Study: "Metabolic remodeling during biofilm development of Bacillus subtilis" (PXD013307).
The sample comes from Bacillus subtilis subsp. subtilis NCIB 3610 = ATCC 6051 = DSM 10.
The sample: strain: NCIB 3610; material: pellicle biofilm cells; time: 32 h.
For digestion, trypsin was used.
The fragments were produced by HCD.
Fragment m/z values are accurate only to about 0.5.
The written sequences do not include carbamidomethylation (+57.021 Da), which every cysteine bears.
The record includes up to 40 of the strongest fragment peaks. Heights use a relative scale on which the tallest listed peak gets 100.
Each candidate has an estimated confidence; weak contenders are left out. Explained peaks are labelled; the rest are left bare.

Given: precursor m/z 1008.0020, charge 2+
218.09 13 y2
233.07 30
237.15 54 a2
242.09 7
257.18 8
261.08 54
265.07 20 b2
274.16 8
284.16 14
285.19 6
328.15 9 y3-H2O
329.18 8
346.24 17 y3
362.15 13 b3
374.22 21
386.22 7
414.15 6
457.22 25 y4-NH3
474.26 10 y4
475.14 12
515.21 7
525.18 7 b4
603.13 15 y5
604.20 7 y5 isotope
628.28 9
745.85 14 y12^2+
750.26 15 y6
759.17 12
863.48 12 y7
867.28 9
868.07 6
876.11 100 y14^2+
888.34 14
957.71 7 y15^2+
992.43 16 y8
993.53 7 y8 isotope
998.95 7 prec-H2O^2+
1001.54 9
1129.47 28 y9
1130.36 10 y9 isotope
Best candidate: TYPYITFHELFEQQAK
Probability correct: 99%
PTMs: none; Share of listed intensity explained: 62%; Precursor neutral mass: 2013.989 Da